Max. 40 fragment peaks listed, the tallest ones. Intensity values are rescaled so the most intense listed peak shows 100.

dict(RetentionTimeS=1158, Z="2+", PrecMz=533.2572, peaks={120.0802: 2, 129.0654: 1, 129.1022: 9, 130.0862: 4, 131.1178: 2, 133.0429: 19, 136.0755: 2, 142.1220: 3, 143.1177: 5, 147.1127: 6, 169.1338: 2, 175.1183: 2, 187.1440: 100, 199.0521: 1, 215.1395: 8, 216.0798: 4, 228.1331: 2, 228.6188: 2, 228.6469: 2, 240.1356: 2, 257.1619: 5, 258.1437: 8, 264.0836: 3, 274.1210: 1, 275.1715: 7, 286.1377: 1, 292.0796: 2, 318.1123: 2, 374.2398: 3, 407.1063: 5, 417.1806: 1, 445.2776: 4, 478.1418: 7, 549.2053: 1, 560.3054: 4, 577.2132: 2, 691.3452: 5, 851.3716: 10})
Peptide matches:
  TLC[Carbamidomethyl]MDAVQK - secure, 99%
PTMs: carbamidomethylation on C3 | Monoisotopic mass: 1064.4995 Da | Share of listed intensity explained: 87% | Backbone bonds with an ion: 7 of 8 | Source protein: alpha-glucosidase (SI, A0A8V0X7U5) | Residues: 524-532 | Protein's organism: Gallus gallus | Neutral mass: 1064.500 Da
Identified fragments: 129.1022 = y1-H2O, 130.0862 = y1-NH3, 133.0429 = imm(C(cam)), 147.1127 = y1, 187.1440 = a2, 215.1395 = b2, 228.1331 = VQ internal, 257.1619 = y2-H2O, 258.1437 = y2-NH3, 264.0836 = C[Carbamidomethyl]M-CO internal, 274.1210 = LC[Carbamidomethyl] internal, 275.1715 = y2, 286.1377 = DAV internal, 292.0796 = C[Carbamidomethyl]M internal, 318.1123 = MDA internal, 374.2398 = y3, 407.1063 = C[Carbamidomethyl]MD internal, 417.1806 = MDAV internal, 445.2776 = y4, 478.1418 = C[Carbamidomethyl]MDA internal, 560.3054 = y5, 691.3452 = y6, 851.3716 = y7

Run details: The sample was sourced from Gallus gallus. Experimental condition: material: enrichment culture cell pellet from caecal digesta; treatment: 13C-labelled myo-inositol, 1 mM; dose: 1 mM; time: 8 hour incubation; medium: anaerobic minimal medium, 39 °C. Proteolytic enzyme: trypsin. Fragmentation was carried out by HCD, with Q Exactive HF as the instrument.